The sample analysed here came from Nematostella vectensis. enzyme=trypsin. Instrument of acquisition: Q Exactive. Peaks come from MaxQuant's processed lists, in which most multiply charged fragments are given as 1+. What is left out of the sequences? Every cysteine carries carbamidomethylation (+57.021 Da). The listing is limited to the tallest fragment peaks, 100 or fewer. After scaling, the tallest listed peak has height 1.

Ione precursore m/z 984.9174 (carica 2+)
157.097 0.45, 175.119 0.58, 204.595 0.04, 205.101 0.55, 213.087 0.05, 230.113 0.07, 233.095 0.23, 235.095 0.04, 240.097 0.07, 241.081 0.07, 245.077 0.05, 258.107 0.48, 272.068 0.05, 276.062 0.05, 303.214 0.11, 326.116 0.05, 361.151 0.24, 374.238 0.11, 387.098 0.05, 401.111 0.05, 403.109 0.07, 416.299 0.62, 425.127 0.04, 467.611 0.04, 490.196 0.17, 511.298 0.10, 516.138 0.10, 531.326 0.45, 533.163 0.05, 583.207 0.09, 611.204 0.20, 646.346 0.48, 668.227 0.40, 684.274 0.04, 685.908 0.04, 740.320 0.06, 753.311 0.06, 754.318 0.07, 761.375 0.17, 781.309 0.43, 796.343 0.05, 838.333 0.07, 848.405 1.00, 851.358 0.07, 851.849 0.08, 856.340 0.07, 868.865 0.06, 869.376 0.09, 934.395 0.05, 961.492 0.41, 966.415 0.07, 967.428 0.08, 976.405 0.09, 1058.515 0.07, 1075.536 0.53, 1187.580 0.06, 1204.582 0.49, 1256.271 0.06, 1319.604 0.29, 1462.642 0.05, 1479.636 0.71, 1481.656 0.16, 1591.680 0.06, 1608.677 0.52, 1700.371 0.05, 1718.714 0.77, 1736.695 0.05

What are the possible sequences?
1. TMQECDENLSDDDLKR 99%

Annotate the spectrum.
848.405 -> y7; 1718.714 -> y14-H2O; 1479.636 -> y12; 416.299 -> y3; 175.119 -> y1; 205.101 -> a2; 1075.536 -> y9; 1608.677 -> y13; 1204.582 -> y10; 646.346 -> y5; 258.107 -> int(QE); 531.326 -> y4; 961.492 -> y8; 1319.604 -> y11; 361.151 -> b3; 233.095 -> b2; 761.375 -> y6; 490.196 -> b4; 303.214 -> y2; 976.405 -> prec-NH3(2+); 240.097 -> int(QE-H2O); 230.113 -> int(QE-CO); 1058.515 -> y9-NH3; 868.865 -> y14(2+); 740.320 -> y12(2+); 533.163 -> int(QECD); 934.395 -> y15(2+); 245.077 -> int(DE); 276.062 -> int(CD)

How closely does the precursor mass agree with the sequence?
The error is +0.1 ppm relative to the theoretical m/z of 984.9173.

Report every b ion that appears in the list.
b2, b3 and b4.

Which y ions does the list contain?
y1, y2, y3, y4, y5, y6, y7, y8, y9, y10, y11, y12, y13, y14 and y15.

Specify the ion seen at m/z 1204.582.
Peak m/z 1204.582 -> y10: the last 10 residues (ENLSDDDLKR), charge 1+.